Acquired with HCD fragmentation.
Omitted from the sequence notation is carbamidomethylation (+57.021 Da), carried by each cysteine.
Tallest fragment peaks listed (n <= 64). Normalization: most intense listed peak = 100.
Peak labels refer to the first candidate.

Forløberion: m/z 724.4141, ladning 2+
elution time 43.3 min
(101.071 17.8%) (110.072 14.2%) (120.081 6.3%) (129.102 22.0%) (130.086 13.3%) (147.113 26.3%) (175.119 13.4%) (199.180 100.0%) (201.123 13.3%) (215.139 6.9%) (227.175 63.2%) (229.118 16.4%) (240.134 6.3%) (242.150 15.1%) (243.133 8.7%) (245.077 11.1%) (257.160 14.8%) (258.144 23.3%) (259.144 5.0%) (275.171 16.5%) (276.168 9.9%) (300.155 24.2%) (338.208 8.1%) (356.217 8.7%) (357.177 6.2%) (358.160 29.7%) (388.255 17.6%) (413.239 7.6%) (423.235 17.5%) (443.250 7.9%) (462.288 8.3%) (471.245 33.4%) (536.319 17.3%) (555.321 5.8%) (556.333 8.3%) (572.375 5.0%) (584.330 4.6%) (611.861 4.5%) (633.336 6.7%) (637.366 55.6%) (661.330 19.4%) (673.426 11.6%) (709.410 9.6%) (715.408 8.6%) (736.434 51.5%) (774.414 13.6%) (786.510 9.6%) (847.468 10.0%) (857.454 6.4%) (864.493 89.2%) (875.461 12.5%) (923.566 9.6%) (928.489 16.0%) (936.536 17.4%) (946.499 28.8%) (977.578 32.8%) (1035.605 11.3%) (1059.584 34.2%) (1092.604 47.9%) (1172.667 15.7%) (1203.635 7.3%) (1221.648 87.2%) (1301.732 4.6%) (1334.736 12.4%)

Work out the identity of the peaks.
- 175.119: y_1+
- 276.168: y_2+
- 423.235: y_3+
- 536.319: y_4+
- 637.366: y_5+
- 736.434: y_6+
- 864.493: y_7+
- 977.578: y_8+
- 1092.604: y_9+
- 1221.648: y_10+
- 1334.736: y_11+
- 227.175: b_2+
- 356.217: b_3+
- 471.245: b_4+
- 584.330: b_5+
- 847.468: y_7-NH3+
- 1203.635: y_10-H2O+
- 338.208: b_3-H2O+
- 199.180: a_2+
- 443.250: a_4+
- 556.333: a_5+
- 715.408: prec-H2O++
- 201.123: internal VT
- 215.139: internal TL
- 229.118: internal DI
- 242.150: internal IQ
- 243.133: internal LE
- 245.077: internal ED
- 357.177: internal DIQ
- 358.160: internal LED
- 101.071: immonium Q
- 120.081: immonium F

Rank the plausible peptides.
  ILEDIQVTLFTR (confidence 99%)

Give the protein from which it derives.
Bifunctional glutamate/proline--tRNA ligase (EPRS1, P07814), residues 1404 to 1415.

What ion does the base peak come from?
That's a_2+ at m/z 199.180, in other words the first 2 residues (IL), charge 1+, minus CO.

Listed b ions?
b2, b3, b4 and b5.